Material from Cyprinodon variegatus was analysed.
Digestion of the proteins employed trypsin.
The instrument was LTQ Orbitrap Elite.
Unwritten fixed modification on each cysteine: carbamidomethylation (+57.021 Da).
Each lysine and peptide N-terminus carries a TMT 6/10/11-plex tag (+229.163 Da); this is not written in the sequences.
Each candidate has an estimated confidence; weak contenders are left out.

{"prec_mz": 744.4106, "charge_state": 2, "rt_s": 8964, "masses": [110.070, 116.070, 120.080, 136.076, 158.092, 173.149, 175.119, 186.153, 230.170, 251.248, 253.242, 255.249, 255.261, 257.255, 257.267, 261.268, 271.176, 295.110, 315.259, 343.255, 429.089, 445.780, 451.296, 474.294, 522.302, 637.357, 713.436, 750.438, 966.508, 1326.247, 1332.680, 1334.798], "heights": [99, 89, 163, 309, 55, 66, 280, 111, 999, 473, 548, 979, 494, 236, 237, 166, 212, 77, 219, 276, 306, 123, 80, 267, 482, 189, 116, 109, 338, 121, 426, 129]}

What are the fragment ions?
y1 +R	175.119
y4 +AYL	522.302
b1 +I	343.255
b2 +M	474.294
b3 +Y	637.357
b4 +L	750.438
b6 +TD	966.508
y1-NH3	158.092
y2-NH3	271.176
a1	315.259
immonium Y	136.076
whole tag	230.170

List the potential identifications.
IMYLTDAYLR
Certainty: 99%

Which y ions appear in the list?
y1 and y4.

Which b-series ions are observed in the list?
b1, b2, b3, b4 and b6.

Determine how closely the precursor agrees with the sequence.
The error is +0.7 ppm, given a calculated m/z of 744.4101.